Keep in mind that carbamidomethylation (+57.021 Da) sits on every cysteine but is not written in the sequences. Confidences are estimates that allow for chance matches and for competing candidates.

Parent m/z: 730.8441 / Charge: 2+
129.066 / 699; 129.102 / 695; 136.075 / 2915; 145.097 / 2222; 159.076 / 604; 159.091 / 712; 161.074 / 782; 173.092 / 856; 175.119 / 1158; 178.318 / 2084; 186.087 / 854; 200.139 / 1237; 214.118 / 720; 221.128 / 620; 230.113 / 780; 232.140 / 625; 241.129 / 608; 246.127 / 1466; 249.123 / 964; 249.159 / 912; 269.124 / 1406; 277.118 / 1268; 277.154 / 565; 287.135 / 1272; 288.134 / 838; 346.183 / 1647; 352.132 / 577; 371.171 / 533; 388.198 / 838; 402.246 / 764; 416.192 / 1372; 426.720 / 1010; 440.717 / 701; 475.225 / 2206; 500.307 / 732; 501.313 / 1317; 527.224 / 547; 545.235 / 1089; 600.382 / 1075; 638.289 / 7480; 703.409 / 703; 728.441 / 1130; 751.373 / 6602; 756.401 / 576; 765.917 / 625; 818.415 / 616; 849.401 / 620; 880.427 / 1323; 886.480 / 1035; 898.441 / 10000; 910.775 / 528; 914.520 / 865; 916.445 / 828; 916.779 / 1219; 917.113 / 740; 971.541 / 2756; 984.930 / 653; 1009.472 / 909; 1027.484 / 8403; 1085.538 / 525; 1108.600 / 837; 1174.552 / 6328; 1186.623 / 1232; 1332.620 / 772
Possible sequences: {"GAGTFEFLYENGR": "very high"}
Modifications: none
Explained intensity: 64%
Bond coverage: 11 of 12
Measured neutral mass: 1459.674 Da
Stretches of unproven order: G1-A2
Identified fragments: 898.441 y(7)+ | 1027.484 y(8)+ | 638.289 y(5)+ | 751.373 y(6)+ | 1174.552 y(9)+ | 136.075 Imm-Y | 475.225 y(4)+ | 346.183 y(3)+ | 269.124 b(4)-H2O+ | 416.192 b(5)-H2O+ | 880.427 y(7)-H2O+ | 287.135 b(4)+ | 277.118 internal FE | 175.119 y(1)+ | 545.235 b(6)-H2O+ | 249.123 internal TF | 249.159 internal LY-CO | 1009.472 y(8)-H2O+ | 186.087 b(3)+ | 230.113 internal AGT | 1332.620 y(11)+ | 440.717 y(7)-H2O++ | 129.066 b(2)+ | 232.140 y(2)+ | 221.128 internal TF-CO | 159.076 internal GT | 277.154 internal LY

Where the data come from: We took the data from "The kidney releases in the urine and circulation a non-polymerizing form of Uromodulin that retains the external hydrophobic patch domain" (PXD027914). The enzyme used for digestion was trypsin. Tandem mass spectra were obtained by HCD.